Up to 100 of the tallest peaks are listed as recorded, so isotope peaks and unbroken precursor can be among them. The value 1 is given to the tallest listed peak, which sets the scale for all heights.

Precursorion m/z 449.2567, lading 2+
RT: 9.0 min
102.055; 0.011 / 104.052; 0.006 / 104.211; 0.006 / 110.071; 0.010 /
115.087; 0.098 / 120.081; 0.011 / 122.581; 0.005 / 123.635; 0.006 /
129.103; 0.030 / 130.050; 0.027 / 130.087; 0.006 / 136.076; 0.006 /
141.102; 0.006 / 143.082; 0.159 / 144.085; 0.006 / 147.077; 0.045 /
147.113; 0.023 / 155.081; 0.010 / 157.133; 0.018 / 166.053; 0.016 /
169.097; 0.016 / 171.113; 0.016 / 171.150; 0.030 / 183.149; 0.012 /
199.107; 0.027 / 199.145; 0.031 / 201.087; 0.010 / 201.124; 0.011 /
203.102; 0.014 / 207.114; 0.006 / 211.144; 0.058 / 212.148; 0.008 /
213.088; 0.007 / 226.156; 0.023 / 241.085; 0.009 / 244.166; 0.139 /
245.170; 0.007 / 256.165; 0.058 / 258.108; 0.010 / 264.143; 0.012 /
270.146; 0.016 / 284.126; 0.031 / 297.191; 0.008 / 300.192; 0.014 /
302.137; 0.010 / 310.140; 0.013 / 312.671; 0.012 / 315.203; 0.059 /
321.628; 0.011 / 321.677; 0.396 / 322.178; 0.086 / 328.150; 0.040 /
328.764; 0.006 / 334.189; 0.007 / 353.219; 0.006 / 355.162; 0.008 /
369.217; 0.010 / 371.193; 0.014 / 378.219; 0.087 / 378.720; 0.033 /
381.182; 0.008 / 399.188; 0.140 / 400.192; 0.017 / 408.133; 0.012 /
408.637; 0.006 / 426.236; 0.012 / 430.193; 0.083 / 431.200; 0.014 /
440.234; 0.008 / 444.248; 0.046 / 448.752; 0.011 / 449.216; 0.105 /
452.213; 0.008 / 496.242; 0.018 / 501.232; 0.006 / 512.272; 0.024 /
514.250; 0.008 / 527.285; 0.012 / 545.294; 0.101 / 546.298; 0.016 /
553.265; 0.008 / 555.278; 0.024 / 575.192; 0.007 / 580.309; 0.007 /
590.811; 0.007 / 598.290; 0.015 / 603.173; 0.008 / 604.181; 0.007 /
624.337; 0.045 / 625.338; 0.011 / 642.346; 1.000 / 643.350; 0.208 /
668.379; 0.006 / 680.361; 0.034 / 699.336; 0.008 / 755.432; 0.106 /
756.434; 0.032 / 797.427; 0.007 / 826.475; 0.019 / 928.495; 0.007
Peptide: AALPTEAPK
ID confidence: firm
PTMs: none; Calculated monoisotopic mass: 896.4967 Da; Bond coverage: 8 of 8; From protein: Branched-chain amino acid transport system substrate-binding protein (SAMN02745219_00112, A0A1M6ADM6); Position in protein: 393-401; Order taken from the database: none
Assigned peaks: 642.346 (y6), 321.677 (y6 2+), 643.350 (y6 isotope), 143.082 (b2), 399.188 (int. PTEA), 244.166 (y2), 755.432 (y7), 545.294 (y5), 115.087 (a2), 378.219 (y7 2+), 322.178 (y6 2+ isotope), 315.203 (y3), 211.144 (int. LP), 256.165 (b3), 444.248 (y4), 624.337 (y6-H2O), 328.150 (int. PTE), 378.720 (y7 2+ isotope), 756.434 (y7 isotope), 284.126 (int. TEA-H2O), 129.103 (y1-H2O), 199.107 (int. PT), 147.113 (y1), 226.156 (y2-H2O), 826.475 (y8), 496.242 (int. PTEAP), 400.192 (int. PTEA isotope), 546.298 (y5 isotope), 171.113 (int. PT-CO), 169.097 (int. AP), 310.140 (int. PTE-H2O), 183.149 (int. LP-CO), 527.285 (y5-H2O), 264.143 (y5-H2O 2+), 312.671 (y6-H2O 2+), 426.236 (y4-H2O), 102.055 (immonium E), 625.338 (y6-H2O isotope), 201.087 (int. EA), 302.137 (int. TEA), 369.217 (y7-H2O 2+), 297.191 (y3-H2O), 212.148 (int. LP isotope), 245.170 (y2 isotope), 144.085 (b2 isotope), 353.219 (b4), 130.087 (y1-NH3), 141.102 (int. AP-CO)

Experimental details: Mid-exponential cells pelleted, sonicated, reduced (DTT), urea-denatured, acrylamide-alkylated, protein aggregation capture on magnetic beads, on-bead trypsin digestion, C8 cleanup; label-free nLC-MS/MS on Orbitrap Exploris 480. Conditions of this sample: organism: Desulfofundulus kuznetsovii; strain: TPOSR; material: cells; genotype: wild type; treatment: electron donor: lactate (control); dose: 20 mM; time: mid-exponential phase; setting: 55 °C. The protease here was trypsin. Mass spectrometer Orbitrap Exploris 480, fragmentation HCD.